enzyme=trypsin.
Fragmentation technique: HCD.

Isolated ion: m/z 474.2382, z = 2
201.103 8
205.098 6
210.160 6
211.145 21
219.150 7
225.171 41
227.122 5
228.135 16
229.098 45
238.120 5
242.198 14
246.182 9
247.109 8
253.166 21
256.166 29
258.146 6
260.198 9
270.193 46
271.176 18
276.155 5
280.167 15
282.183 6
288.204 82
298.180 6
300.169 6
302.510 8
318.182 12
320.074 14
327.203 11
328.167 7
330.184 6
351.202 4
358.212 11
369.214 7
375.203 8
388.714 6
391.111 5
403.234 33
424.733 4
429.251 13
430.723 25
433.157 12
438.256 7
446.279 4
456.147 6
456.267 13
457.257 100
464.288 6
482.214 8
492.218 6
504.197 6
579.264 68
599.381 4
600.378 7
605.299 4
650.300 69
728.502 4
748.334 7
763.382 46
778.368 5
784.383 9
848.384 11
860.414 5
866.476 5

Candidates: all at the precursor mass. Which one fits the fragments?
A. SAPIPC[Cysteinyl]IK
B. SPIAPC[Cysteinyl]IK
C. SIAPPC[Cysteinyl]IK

It is B, SPIAPC[Cysteinyl]IK. Looking at matched b and y ions, we get 5 for A, 8 for B and 5 for C.

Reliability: 0.90
What each peak is: 260.198 -> y2; 482.214 -> y3; 579.264 -> y4; 650.300 -> y5; 763.382 -> y6; 430.723 -> y7(2+); 298.180 -> b3; 369.214 -> b4; 280.167 -> b3-H2O; 351.202 -> b4-H2O; 282.183 -> internal PIA; 391.111 -> internal APC[Cysteinyl]; 433.157 -> internal PC[Cysteinyl]I; 504.197 -> internal IAPC[Cysteinyl]